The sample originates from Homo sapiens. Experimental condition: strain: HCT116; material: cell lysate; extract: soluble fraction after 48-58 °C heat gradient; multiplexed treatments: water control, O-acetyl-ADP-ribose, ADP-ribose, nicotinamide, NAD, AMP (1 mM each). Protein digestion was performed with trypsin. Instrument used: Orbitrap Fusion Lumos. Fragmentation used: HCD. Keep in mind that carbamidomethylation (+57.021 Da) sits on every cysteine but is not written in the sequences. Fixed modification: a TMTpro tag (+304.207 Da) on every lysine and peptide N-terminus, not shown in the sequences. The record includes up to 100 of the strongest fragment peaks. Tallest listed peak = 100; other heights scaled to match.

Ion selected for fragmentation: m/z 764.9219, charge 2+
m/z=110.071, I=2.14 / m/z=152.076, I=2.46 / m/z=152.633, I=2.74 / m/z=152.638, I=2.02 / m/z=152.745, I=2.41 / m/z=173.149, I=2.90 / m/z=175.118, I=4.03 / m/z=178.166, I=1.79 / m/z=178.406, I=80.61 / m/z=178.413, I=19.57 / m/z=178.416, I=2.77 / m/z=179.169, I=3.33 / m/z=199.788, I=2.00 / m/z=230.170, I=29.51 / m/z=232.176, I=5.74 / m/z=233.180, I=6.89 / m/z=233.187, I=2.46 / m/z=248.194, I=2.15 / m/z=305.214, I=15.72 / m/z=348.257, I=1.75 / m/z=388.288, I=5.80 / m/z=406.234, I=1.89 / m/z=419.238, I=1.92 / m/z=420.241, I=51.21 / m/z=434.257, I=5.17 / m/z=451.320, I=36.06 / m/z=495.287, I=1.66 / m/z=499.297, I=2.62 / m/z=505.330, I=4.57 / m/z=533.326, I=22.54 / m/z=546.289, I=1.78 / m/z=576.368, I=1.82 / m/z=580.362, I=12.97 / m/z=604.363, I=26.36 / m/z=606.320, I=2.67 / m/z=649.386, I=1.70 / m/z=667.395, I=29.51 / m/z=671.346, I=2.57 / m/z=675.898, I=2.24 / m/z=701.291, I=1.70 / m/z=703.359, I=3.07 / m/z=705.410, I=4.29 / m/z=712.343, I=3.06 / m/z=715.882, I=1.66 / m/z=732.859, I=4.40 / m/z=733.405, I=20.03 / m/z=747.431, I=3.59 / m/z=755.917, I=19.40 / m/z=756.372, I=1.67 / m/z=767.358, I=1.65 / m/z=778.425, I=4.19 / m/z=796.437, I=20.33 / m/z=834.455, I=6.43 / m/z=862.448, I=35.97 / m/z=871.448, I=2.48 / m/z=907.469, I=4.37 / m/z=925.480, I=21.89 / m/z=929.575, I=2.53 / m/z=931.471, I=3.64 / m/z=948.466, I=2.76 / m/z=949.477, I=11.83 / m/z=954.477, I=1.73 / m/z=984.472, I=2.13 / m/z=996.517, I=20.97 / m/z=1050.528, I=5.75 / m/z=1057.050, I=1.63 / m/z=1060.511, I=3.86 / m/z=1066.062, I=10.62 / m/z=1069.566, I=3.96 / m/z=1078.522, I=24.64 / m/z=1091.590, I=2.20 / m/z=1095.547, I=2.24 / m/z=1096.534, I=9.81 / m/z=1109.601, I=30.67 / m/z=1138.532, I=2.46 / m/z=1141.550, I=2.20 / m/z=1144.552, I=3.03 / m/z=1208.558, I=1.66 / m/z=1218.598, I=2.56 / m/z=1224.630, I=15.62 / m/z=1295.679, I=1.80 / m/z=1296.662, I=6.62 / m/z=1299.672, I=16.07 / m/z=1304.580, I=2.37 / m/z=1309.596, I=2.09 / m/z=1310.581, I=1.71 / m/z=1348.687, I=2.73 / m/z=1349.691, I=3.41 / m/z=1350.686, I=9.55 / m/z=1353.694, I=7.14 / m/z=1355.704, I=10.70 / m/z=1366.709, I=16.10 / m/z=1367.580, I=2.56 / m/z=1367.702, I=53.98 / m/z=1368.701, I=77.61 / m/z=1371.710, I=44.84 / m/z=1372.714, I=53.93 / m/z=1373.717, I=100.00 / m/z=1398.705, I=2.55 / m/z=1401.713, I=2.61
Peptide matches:
  DLAEESEK (0.99)
Mass error: +1.0 ppm | Share of listed intensity explained: 38% | Cleavages seen: 7 of 7 | Protein: Protein KHNYN (KHNYN, O15037) | Residues: 547-554 | Species: Homo sapiens | Neutral mass: 1527.829 Da | Stretches of unproven order: none
Interpreted peaks:
| m/z | ion |
|---|---|
| 305.214 | cleaved tag |
| 420.241 | b1 |
| 451.320 | y1 |
| 505.330 | a2 |
| 533.326 | b2 |
| 576.368 | a3 |
| 580.362 | y2 |
| 604.363 | b3 |
| 649.386 | y3-H2O |
| 667.395 | y3 |
| 705.410 | a4 |
| 733.405 | b4 |
| 755.917 | p-H2O^2+ |
| 778.425 | y4-H2O |
| 796.437 | y4 |
| 834.455 | a5 |
| 862.448 | b5 |
| 907.469 | y5-H2O |
| 925.480 | y5 |
| 931.471 | b6-H2O |
| 949.477 | b6 |
| 996.517 | y6 |
| 1050.528 | a7 |
| 1060.511 | b7-H2O |
| 1078.522 | b7 |
| 1091.590 | y7-H2O |
| 1109.601 | y7 |